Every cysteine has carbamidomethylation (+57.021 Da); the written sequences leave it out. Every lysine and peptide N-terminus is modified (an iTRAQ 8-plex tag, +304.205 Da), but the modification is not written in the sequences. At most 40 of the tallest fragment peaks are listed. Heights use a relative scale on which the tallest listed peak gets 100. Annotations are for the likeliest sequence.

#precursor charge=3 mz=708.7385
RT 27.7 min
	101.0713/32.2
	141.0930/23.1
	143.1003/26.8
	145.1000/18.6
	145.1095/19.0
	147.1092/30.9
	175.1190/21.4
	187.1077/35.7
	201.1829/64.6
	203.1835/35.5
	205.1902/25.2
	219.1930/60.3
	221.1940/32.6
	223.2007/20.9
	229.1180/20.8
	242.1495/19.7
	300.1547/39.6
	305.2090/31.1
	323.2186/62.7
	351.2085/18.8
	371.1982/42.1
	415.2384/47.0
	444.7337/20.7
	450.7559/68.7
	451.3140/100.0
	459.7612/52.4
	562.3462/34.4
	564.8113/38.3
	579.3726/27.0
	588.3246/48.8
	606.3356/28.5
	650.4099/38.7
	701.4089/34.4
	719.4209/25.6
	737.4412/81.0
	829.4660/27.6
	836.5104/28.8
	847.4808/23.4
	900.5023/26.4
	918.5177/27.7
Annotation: y1 = 451.31, y2 = 579.37, y3 = 650.41, y4 = 737.44, y5 = 836.51, b3 = 606.34, b4 = 719.42, b5 = 847.48, b6 = 918.52, y2-17 = 562.35, b3-18 = 588.32, b4-18 = 701.41, b5-18 = 829.47, b6-18 = 900.50, int(AAV) = 242.15, int(ALD) = 300.15, immonium Q = 101.07, intact tag = 305.21
Likeliest peptide: TEALQALDAAVSAQK
Estimated probability: 95%
Other candidates: ETALQALDAAVSAQK 5%
The order of two neighbouring residues is in doubt.
Formula: C78[13C]14H158N24[15N]2O30
Theoretical neutral mass: 2123.2048 Da
Source protein: Methyl-accepting chemotaxis protein (MAE_08230, B0JQI6)
Residues: 257-271
Organism: Microcystis aeruginosa
Order not shown by the fragments: T1-A3, L7-A10

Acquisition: Taxon: Microcystis aeruginosa. Sample conditions: strain: FACHB-905; material: cells; medium: BG-11 with varied phosphorus; time: 7 days; mixed conditions: phosphorus 5.4 mg/L (2 replicates), 0.054 mg/L (3 replicates), 0 mg/L (3 replicates); fraction: SCX fraction 5. Protease for the digest: trypsin. Run on Q Exactive HF, fragmented with HCD.